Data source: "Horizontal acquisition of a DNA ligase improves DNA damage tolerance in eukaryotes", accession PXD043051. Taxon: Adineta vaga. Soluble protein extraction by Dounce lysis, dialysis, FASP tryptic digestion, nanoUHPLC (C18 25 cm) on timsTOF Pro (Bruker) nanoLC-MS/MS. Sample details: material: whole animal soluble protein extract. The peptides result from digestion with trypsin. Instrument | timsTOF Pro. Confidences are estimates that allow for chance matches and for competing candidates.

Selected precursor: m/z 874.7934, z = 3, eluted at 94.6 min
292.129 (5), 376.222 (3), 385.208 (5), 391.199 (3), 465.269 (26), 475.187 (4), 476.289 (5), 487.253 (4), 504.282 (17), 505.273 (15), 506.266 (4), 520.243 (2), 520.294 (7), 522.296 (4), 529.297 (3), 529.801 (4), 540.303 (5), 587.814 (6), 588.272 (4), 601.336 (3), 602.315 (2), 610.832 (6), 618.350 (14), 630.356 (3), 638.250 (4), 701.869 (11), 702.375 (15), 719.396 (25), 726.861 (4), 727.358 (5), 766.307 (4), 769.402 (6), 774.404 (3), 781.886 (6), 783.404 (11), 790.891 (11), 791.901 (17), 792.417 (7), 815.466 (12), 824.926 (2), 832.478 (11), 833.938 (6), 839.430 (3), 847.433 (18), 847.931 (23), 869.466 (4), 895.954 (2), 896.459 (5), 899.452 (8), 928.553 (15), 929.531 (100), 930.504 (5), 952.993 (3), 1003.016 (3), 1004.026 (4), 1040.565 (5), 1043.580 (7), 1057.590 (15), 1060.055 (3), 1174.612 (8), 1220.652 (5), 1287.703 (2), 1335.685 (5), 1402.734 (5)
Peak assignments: 376.222 = y3 | 618.350 = y5 | 719.396 = y6 | 832.478 = y7 | 929.531 = y8 | 465.269 = y8 2+ | 1057.590 = y9 | 529.297 = y9 2+ | 1220.652 = y10 | 610.832 = y10 2+ | 1335.685 = y11 | 847.931 = y14 2+ | 1060.055 = y18 2+ | 391.199 = b3 | 504.282 = b4 | 601.336 = b5 | 702.375 = b6 | 815.466 = b7 | 928.553 = b8 | 1043.580 = b9 | 522.296 = b9 2+ | 1174.612 = b10 | 587.814 = b10 2+ | 1287.703 = b11 | 1402.734 = b12 | 701.869 = b12 2+ | 783.404 = b13 2+ | 847.433 = b14 2+ | 895.954 = b15 2+ | 1003.016 = b17 2+ | 1040.565 = y9-NH3 | 520.294 = y9-H2O 2+ | 602.315 = y10-NH3 2+ | 781.886 = y13-NH3 2+ | 487.253 = b4-NH3 | 774.404 = b13-H2O 2+ | 476.289 = a4 | 292.129 = int(YQ) | 475.187 = int(DMLD) | 520.243 = int(LDYQ) | 540.303 = int(PTLID) | 896.459 = b15 2+ iso1
Leading candidate: FKDIPTLIDMLDYQPLTIQ(deam)QTK
Match probability: 85%
Competing matches: FKDIPTLIDMLDYQPLTIQQ(deam)TK 10%
Molecular formula: C120H192N26O37S
Calculated monoisotopic mass: 2621.3662 Da
Share of listed intensity explained: 77%
Bonds covered: 16 of 21
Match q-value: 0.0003
Order not shown by the fragments: F1-D3, I18-Q19, Q20-K22